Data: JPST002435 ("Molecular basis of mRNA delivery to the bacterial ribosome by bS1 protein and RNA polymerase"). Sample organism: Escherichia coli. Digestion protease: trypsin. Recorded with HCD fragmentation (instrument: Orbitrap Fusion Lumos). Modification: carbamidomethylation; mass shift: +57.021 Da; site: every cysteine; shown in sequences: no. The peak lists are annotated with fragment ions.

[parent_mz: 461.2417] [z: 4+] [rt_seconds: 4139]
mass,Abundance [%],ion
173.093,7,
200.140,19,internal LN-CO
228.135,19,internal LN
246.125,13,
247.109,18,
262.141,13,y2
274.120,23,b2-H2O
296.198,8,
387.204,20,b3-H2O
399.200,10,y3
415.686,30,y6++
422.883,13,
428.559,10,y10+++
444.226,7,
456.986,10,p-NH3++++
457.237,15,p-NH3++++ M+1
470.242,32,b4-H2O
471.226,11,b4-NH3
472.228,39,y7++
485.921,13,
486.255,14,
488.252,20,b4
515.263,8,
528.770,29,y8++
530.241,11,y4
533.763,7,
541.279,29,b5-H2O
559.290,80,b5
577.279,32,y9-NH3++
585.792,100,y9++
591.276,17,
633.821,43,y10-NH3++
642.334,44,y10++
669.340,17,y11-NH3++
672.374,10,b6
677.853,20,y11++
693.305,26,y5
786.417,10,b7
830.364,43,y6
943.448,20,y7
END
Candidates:
#1 QYIT[-18.0106]ALNIIHYMHDK, 0.85
PTMs: dehydration on T4
Elemental formula: C85H128N22O22S
Error: +4.5 ppm
Share of listed intensity explained: 86%
Bonds covered: 10 of 14
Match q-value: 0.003
Order taken from the database: Q1-T4, D14-K15